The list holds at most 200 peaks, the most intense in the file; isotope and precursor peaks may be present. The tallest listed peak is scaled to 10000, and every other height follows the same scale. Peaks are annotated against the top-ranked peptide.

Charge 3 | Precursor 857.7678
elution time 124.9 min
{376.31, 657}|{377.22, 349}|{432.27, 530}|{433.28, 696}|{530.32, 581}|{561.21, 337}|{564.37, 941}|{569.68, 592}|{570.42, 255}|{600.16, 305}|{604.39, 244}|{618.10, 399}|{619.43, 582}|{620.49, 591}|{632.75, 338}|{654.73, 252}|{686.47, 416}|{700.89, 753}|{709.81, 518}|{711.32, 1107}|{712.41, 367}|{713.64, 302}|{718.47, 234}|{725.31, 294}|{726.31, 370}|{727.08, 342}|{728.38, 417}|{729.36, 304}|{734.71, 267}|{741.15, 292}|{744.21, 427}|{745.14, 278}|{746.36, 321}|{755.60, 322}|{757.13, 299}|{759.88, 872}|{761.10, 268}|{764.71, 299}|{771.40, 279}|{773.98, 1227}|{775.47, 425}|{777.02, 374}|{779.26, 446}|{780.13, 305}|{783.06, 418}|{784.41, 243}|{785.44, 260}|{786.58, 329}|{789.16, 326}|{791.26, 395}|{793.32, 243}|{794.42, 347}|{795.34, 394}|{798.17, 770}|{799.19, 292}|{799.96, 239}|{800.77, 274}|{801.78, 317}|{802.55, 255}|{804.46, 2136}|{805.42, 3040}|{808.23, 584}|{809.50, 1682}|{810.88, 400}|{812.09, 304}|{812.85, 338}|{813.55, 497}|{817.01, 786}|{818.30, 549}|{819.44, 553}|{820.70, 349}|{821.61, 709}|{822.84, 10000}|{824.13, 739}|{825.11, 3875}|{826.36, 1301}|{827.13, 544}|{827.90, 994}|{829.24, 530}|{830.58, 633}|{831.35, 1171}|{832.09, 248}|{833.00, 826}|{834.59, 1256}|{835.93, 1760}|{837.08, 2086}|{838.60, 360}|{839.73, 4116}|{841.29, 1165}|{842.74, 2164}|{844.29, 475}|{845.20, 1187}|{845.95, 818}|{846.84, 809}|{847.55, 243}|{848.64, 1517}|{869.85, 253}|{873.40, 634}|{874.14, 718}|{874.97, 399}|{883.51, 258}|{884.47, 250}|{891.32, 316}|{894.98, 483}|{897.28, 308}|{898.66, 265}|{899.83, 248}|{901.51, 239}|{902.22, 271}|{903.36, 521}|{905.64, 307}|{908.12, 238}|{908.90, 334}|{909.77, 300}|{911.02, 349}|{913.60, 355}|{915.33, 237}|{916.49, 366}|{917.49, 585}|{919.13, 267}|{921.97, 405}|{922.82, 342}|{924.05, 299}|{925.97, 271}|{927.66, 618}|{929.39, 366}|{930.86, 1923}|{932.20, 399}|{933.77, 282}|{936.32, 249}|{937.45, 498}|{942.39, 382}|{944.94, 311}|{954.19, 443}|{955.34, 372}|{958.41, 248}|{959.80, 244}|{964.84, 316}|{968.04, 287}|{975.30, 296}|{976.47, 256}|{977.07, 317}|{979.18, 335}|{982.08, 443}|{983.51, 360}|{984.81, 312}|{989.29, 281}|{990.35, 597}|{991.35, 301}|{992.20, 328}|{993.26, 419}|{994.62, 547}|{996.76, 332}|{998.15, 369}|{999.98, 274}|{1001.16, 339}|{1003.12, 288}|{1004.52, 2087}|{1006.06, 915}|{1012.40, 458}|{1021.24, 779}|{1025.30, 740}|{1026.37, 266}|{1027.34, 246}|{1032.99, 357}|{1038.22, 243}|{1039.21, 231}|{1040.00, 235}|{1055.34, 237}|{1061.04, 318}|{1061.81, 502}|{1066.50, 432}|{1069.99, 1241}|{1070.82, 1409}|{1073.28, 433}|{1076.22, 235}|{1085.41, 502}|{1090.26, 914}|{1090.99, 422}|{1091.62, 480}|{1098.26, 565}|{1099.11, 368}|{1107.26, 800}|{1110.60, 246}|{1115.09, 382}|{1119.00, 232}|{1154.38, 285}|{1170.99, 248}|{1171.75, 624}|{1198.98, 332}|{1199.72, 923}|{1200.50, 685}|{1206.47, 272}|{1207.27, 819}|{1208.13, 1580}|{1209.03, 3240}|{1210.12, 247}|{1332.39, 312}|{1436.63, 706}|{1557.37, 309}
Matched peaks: y1 376.31, b2 432.27, y2 433.28, b3 561.21, y3 564.37, y4 711.32, y4 13C 712.41, b9++ 773.98, b10++ 809.50, y5 825.11, b12++ 930.86, b13++ 1004.52, y13++ 1006.06, b14++ 1069.99, y14++ 1070.82
Possible peptides:
- [+229.1629]-SDEGK[+229.1629]YTC[+57.0215]FAENFMGK[+229.1629] 99%
Calculated mass: 2570.2754 Da; Precursor mass error: +2.4 ppm; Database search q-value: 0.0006; Species: Homo sapiens; Stretches of unproven order: S1-D2, G4-F9

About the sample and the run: Species of origin: Homo sapiens. Sample conditions: run type: fraction series; material: hiPSC-derived pancreatic endocrine cells and adult pancreatic islets (mixed in TMT pool); extract: basic pH reversed-phase peptide fraction. The protease used was trypsin. Instrument: Orbitrap Fusion, CID. Expect fragment mass errors of up to 0.5 m/z.